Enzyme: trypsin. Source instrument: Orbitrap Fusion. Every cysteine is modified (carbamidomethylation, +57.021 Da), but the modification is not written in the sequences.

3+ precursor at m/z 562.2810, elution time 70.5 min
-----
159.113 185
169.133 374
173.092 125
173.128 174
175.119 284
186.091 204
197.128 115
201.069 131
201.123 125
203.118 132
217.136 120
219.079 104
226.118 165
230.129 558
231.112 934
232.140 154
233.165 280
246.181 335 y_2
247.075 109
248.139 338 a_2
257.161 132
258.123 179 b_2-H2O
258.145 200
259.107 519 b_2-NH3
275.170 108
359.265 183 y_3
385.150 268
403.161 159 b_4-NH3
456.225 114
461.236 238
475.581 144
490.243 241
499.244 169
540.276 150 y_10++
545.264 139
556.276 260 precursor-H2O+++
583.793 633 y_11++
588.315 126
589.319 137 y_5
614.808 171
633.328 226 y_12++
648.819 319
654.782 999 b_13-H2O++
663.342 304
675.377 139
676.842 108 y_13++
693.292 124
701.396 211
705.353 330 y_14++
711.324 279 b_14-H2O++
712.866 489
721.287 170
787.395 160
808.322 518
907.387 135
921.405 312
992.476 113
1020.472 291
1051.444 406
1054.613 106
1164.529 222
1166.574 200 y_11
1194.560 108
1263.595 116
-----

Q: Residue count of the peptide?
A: Its length is 16 residues.

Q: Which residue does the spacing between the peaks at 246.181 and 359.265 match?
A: Subtraction gives 113.084, which matches the residue mass of leucine or isoleucine (L/I) (113.084).

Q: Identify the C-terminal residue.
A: Lysine (K).

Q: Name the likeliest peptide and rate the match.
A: QFGSVSGGGRYDDLVK
Estimated confidence: 0.99

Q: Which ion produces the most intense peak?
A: The signal at m/z 654.782 is annotated b_13-H2O++: the first 13 residues (QFGSVSGGGRYDD), charge 2+ after loss of water.

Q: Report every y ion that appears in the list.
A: y2, y3, y5, y10, y11, y12, y13 and y14.

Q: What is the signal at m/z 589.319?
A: The signal at m/z 589.319 is annotated y_5: the last 5 residues (DDLVK), charge 1+.